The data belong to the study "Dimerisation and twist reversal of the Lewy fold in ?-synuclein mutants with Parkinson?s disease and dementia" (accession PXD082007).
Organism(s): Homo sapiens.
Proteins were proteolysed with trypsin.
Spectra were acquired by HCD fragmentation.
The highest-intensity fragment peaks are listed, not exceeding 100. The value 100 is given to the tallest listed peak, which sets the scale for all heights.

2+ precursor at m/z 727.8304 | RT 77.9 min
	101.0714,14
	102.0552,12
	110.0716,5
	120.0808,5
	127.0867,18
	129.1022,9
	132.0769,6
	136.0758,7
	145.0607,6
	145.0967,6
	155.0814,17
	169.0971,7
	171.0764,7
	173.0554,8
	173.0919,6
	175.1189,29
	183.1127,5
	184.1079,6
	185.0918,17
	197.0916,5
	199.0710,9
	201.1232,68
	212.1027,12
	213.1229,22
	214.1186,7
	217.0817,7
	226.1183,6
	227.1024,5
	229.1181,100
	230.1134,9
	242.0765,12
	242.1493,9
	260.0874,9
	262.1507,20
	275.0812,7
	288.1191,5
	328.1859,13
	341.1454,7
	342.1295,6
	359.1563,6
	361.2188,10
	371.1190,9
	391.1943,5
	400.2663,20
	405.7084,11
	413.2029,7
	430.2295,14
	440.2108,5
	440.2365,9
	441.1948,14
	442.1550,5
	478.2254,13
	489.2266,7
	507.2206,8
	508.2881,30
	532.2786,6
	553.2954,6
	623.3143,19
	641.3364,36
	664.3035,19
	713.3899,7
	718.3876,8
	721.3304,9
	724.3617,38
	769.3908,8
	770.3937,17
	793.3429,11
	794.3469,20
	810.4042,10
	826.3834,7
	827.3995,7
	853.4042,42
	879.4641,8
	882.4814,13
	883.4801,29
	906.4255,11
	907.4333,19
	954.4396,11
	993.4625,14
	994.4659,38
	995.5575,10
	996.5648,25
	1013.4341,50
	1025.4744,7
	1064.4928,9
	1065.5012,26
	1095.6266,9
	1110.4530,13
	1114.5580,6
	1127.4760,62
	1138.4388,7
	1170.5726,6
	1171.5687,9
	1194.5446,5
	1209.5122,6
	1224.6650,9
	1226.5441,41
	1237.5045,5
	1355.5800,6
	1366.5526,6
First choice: VEVNC(+57.02)ETDFVSR (confidence 99%)
Modifications: carbamidomethylation on C5
Molecular formula: C60H95N17O23S
Calculated mass: 1453.6507 Da
Precursor mass error: -3.1 ppm
Share of listed intensity explained: 40%
Residues whose order the peaks leave open: none
Peak labels: y1 175.1189, y2 262.1507, y3 361.2188, y4 508.2881, y5 623.3143, y6 724.3617, y7 853.4042, y8 1013.4341, y8 2+ 507.2206, y9 1127.4760, y10 1226.5441, y11 1355.5800, b2 229.1181, b3 328.1859, y9-NH3 1110.4530, y10-NH3 1209.5122, a2 201.1232, immonium E 102.0552, immonium F 120.0808